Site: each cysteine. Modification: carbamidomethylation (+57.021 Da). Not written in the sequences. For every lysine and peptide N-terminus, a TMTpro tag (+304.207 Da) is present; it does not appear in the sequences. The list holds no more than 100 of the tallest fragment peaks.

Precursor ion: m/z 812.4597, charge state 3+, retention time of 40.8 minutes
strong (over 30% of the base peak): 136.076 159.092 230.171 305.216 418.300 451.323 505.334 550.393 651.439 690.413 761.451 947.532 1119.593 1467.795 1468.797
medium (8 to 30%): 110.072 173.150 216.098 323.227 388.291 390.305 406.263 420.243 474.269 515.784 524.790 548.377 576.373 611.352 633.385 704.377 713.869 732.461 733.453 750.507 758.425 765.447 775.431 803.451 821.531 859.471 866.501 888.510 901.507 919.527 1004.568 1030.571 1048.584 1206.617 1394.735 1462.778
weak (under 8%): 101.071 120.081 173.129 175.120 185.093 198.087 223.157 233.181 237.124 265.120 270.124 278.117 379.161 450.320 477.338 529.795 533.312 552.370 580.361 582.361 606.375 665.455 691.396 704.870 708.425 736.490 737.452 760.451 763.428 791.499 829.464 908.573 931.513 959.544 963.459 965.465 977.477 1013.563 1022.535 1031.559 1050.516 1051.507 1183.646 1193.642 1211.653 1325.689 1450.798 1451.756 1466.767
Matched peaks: 451.323: y1, 761.451: b6, 651.439: y3, 505.334: b2, 305.216: whole tag, 159.092: W immonium, 947.532: b7, 690.413: b5, 136.076: Y immonium, 550.393: y2, 1048.584: b8, 750.507: y4, 1030.571: b8-H2O, 548.377: a3, 733.453: a6, 576.373: b3, 633.385: b4, 216.098: internal NT, 406.263: b1, 1211.653: b9, 237.124: internal TY-CO, 477.338: a2, 379.161: internal TYN, 1325.689: b10, 278.117: internal YN, 265.120: internal TY, 908.573: y6, 1193.642: b9-H2O, 198.087: internal NT-H2O, 1183.646: a9
Peptide: TVAGGAWTYNTTSAVTVK (0.99)
Modified residues: only the fixed ones
Precursor mass error: +9.0 ppm
Stretches of unproven order: S13-A14

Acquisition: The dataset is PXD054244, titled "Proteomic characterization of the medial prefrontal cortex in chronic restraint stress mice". Organism: Mus musculus. Sample details: material: medial prefrontal cortex. The sample was digested using trypsin. The data come from Orbitrap Fusion Lumos.